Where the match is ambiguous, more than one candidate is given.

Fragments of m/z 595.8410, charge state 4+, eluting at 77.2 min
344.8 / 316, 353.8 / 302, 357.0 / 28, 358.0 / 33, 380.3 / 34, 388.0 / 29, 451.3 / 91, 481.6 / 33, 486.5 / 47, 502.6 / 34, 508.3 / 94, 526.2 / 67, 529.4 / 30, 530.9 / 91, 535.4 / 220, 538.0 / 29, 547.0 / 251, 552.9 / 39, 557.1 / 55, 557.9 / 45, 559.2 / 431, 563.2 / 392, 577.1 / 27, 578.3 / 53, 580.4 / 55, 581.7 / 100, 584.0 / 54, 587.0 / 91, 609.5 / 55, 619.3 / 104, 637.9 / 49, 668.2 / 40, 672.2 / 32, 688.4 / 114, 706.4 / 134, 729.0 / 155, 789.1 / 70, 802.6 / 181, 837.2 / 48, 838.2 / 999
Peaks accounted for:
  353.8 y4^2
  451.3 y1
  508.3 y2
  609.5 y3
  688.4 y4-18
  706.4 y4
  729.0 b7^2
  789.1 b9-98^2
  802.6 b8^2
  838.2 b9^2
Candidate peptides:
1) [TMTpro]-K[TMTpro]LS[Phospho]NPDIFAPTGK[TMTpro] - confident
Formula: C87[13C]21H178N19[15N]6O31P | Error: -1.5 ppm | Intensity explained: 43% | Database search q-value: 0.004 | Protein's organism: Mus musculus

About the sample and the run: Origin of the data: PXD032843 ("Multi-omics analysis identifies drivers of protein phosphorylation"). The sample was taken from Mus musculus. The sample: strain: Collaborative Cross strains (mixed in multiplex); material: kidney; treatment: fasted 6 hours; extract: Fe-NTA phosphopeptide enrichment; multiplexed samples: male and female mice of 58 Collaborative Cross strains plus pooled reference. Enzymatic digestion was performed using trypsin. Fragmentation by CID. Fragments were measured at unit resolution, so match them within 0.5 m/z.